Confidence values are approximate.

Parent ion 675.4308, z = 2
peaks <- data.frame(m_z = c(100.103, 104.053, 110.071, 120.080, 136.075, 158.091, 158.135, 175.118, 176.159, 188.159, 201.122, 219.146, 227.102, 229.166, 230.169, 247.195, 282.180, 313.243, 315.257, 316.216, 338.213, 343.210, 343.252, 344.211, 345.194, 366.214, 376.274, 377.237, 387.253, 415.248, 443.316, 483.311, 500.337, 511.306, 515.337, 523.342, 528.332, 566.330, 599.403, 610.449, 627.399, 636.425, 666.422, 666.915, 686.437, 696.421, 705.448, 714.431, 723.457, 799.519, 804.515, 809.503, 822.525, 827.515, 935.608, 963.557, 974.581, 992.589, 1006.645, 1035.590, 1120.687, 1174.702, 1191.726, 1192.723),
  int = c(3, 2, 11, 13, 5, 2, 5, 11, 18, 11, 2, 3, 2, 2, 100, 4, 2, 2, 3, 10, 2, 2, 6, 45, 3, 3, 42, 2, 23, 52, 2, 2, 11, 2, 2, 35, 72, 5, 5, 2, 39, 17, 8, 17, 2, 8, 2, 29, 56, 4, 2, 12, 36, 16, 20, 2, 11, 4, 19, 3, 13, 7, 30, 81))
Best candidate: [TMT6plex]-NALVSLFK[TMT6plex], probability 0.99
Modifications: a TMT 6/10/11-plex tag on the N-terminus and a TMT 6/10/11-plex tag on K8
Monoisotopic mass: 1348.8484 Da
Mass error: -1.0 ppm
Matched intensity: 74%
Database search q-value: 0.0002
Measured neutral mass: 1348.847 Da
What each peak is: 120.080 is imm(F), 201.122 is internal-SL, 230.169 is whole tag, 316.216 is a_1+, 344.211 is b_1+, 376.274 is y_1+, 387.253 is a_2+, 415.248 is b_2+, 500.337 is a_3+, 511.306 is b_3-NH3+, 523.342 is y_2+, 528.332 is b_3+, 599.403 is a_4+, 627.399 is b_4+, 636.425 is y_3+, 666.422 is p-H2O++, 666.915 is p-NH3++, 686.437 is a_5+, 696.421 is b_5-H2O+, 705.448 is y_4-H2O+, 714.431 is b_5+, 723.457 is y_4+, 799.519 is a_6+, 804.515 is y_5-H2O+, 809.503 is b_6-H2O+, 822.525 is y_5+, 827.515 is b_6+, 935.608 is y_6+, 974.581 is b_7+, 1006.645 is y_7+

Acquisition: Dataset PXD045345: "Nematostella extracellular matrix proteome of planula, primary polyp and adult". The sample analysed here came from Nematostella vectensis. Experimental condition: material: decellularized mesoglea (extracellular matrix). Cleaved with trypsin. Instrument for these spectra: Q Exactive.